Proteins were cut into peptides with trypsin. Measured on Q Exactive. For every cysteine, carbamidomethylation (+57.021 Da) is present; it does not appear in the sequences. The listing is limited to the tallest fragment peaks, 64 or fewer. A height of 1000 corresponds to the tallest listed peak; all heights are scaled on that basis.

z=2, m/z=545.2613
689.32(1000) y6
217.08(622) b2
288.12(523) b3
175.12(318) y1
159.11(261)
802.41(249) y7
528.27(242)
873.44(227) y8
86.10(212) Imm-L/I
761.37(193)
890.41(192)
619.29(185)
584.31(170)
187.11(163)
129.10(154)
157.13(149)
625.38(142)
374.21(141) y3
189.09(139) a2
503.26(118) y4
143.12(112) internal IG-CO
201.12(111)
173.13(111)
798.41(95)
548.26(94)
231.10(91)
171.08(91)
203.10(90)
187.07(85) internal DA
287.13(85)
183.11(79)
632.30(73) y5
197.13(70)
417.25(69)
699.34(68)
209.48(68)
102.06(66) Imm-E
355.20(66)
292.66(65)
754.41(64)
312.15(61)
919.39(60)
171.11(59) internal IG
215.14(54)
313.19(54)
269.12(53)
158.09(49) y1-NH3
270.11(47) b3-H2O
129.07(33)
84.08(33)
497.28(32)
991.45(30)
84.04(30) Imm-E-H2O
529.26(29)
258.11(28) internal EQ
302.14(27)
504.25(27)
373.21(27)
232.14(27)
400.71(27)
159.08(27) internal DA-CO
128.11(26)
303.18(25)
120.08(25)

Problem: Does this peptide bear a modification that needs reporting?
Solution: No, there is none to report.

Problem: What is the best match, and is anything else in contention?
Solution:
  TDAIGEEQAR (99%)